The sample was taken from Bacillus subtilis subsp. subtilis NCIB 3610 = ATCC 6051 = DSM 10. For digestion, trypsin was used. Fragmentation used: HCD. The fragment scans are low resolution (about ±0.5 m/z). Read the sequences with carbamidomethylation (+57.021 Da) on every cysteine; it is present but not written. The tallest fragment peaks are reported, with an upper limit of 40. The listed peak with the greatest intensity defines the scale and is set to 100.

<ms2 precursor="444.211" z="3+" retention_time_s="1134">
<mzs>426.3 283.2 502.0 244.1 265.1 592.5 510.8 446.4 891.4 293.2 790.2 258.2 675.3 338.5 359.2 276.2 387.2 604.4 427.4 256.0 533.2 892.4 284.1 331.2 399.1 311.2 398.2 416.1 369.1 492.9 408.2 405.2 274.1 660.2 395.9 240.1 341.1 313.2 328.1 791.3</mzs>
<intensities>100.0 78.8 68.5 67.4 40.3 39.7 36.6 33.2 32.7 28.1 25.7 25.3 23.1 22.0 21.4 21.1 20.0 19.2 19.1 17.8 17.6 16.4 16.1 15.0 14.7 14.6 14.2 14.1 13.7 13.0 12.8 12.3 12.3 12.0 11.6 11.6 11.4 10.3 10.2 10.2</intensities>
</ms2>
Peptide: FYETDAAKEEK
Certainty: firm
PTMs: none
Calculated monoisotopic mass: 1329.6089 Da
Share of listed intensity explained: 41%
Bond coverage: 9 of 10
Protein: Stage II sporulation protein Q (spoIIQ, P71044)
Residues: 95-105
Measured neutral mass: 1329.611 Da
Peak identities: 276.2 [y2] | 283.2 [a2] | 311.2 [b2] | 338.5 [y6^2] | 395.9 [y7^2] | 405.2 [y3] | 446.4 [y8^2] | 510.8 [y9^2] | 533.2 [y4] | 592.5 [y10^2] | 604.4 [y5] | 675.3 [y6] | 790.2 [y7] | 791.3 [y7 M+1] | 891.4 [y8] | 892.4 [y8 M+1]